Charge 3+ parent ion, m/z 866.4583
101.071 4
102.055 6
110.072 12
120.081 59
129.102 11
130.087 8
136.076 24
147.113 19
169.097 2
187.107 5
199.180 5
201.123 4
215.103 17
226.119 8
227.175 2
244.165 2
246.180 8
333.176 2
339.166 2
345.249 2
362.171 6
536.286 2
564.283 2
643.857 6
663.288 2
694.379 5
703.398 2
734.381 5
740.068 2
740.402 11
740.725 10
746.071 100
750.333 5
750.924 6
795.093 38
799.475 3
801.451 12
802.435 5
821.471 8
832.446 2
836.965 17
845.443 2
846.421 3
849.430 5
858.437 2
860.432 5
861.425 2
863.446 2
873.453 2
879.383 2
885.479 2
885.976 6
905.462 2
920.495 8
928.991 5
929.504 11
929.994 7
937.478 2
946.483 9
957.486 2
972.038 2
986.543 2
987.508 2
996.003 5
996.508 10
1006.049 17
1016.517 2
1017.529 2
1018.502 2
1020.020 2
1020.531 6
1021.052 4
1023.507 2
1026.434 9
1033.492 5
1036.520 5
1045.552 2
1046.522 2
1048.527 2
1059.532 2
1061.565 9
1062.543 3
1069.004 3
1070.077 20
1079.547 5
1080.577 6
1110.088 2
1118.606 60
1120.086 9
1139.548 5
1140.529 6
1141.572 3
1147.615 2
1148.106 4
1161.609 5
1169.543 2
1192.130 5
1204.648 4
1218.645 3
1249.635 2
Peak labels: 147.113 is y1; 246.180 is y2; 345.249 is y3; 703.398 is y7; 832.446 is y8; 643.857 is y12 2+; 694.379 is y13 2+; 750.924 is y14 2+; 801.451 is y15 2+; 836.965 is y16 2+; 1006.049 is y19 2+; 1070.077 is y20 2+; 1118.606 is y21 2+; 746.071 is y21 3+; 1192.130 is y22 2+; 795.093 is y22 3+; 1249.635 is y23 2+; 215.103 is b2; 362.171 is b3; 1062.543 is b20 2+; 129.102 is y1-H2O; 130.087 is y1-NH3; 1061.565 is y20-NH3 2+; 1110.088 is y21-NH3 2+; 187.107 is a2; 339.166 is internal-D[Dehydrated]QL; 101.071 is imm. Q; 102.055 is imm. E; 120.081 is imm. F
ID: VDFPQD[Dehydrated]QLATLTGRIQEAGTEVVK
Certainty: 0.85
Chemical formula: C114H185N31O38 | Calculated monoisotopic mass: 2596.3497 Da | Intensity explained: 59% | Bonds covered: 16 of 23 | Protein match: Malate dehydrogenase, mitochondrial (Mdh2, P08249) | Protein positions: 216-239 | Protein's organism: Mus musculus | Precursor neutral mass: 2596.353 Da | Stretches of unproven order: D6-L8, G13-Q16, A18-T20

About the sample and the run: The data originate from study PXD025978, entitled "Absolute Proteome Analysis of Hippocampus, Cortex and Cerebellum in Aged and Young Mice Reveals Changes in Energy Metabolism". Organism(s): Mus musculus. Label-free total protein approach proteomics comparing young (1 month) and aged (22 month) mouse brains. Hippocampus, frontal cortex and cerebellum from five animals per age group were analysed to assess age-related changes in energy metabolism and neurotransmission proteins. Sample details: strain: C57BL/10J; extract: SDS lysate, MED FASP LysC and trypsin digest. Protein cleavage by trypsin. Instrument: Q Exactive HF (fragmentation by HCD).